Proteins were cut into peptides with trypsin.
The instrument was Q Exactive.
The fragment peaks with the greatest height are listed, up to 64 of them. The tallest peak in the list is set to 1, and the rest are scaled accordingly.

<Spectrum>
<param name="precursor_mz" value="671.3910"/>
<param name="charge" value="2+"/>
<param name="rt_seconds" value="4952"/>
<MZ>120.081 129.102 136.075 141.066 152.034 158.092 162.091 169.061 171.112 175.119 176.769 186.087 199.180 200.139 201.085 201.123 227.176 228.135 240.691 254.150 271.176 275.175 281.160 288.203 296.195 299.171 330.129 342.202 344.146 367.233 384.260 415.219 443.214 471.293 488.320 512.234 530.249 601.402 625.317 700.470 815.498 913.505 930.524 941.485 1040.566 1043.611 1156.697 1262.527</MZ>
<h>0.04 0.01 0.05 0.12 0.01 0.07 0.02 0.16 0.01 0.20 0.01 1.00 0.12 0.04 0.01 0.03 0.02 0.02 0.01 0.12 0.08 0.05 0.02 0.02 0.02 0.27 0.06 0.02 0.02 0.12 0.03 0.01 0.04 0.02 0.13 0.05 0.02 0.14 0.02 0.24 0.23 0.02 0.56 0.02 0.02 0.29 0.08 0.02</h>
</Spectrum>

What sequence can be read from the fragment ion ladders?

The 2+ precursor at m/z 671.3910 corresponds to a neutral mass of 1340.767 Da.

y ions in order from the C-terminus, measured from water plus a proton (19.018):
y1 175.119: +156.101 = R
y2 288.203: +113.084 = L/I
y4 488.320: +200.117 = a gap (could be L/I + S, or T + V, in either order)
y5 601.402: +113.082 = L/I
y6 700.470: +99.068 = V
y7 815.498: +115.028 = D
y8 930.524: +115.026 = D
y9 1043.611: +113.087 = L/I
y10 1156.697: +113.086 = L/I
MH+ - last y ion: 185.08 = a gap (could be A + N, or G + Q, in either order)

The b ladder begins at 1.007 (a proton) and is read from the N-terminus:
b2 186.087: +185.080 = a gap (could be A + N, or G + Q, in either order)
b3 299.171: +113.084 = L/I
b? 941.485: +642.314 = an open gap
Between the last b ion and the whole peptide (MH+ - H2O): 382.28 = an open gap

Joining the ladders at b 941.485 and y 488.320: 87.02 = S
Joining the ladders at b 941.485 and y 288.203: 113.09 = L/I

So far the sequence reads <185.080>LLDDVLSLLR, with masses in place of the unread parts. L stands for leucine or isoleucine, which have the same mass.

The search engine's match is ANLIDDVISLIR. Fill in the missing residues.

- AN: calculated 185.080, observed 185.080
Calculated mass 1340.766 Da; observed 1340.767 Da.

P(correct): 0.99
Assigned peaks: 175.12 -> y1, 288.20 -> y2, 488.32 -> y4, 601.40 -> y5, 700.47 -> y6, 815.50 -> y7, 930.52 -> y8, 1043.61 -> y9, 1156.70 -> y10, 186.09 -> b2, 299.17 -> b3, 941.49 -> b9, 384.26 -> y3-NH3, 471.29 -> y4-NH3, 913.51 -> y8-NH3, 169.06 -> b2-NH3, 281.16 -> b3-H2O, 158.09 -> a2, 271.18 -> a3, 199.18 -> internal LI-CO, 200.14 -> internal NL-CO, 201.12 -> internal IS, 227.18 -> internal LI, 228.14 -> internal NL, 330.13 -> internal DDV, 342.20 -> internal LID, 344.15 -> internal IDD, 415.22 -> internal DVIS, 443.21 -> internal IDDV